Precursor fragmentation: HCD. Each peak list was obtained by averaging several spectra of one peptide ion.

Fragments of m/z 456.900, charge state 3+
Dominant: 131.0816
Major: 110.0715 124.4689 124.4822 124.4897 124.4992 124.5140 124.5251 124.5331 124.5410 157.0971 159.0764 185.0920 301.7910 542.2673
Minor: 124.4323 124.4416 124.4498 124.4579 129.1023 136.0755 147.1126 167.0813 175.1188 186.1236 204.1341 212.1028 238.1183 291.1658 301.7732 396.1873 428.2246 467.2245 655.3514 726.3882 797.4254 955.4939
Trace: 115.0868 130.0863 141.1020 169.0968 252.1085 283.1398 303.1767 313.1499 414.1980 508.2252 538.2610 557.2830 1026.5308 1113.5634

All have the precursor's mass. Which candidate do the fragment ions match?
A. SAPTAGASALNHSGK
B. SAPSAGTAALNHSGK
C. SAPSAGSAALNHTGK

B fits best.

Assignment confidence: confident
Peak labels: 110.0715 immonium H | 129.1023 y1-H2O | 130.0863 y1-NH3 | 131.0816 a2 | 141.1020 internal-AP-CO | 147.1126 y1 | 157.0971 internal-PS-CO | 159.0764 b2 | 167.0813 internal-PS-H2O | 169.0968 internal-AP | 185.0920 internal-PS | 186.1236 y2-H2O | 204.1341 y2 | 238.1183 b3-H2O | 252.1085 internal-NH | 291.1658 y3 | 313.1499 internal-PSAG | 396.1873 b5-H2O | 414.1980 b5 | 428.2246 y4 | 542.2673 y5 | 557.2830 y12++ | 655.3514 y6 | 726.3882 y7 | 797.4254 y8 | 955.4939 y10 | 1026.5308 y11 | 1113.5634 y12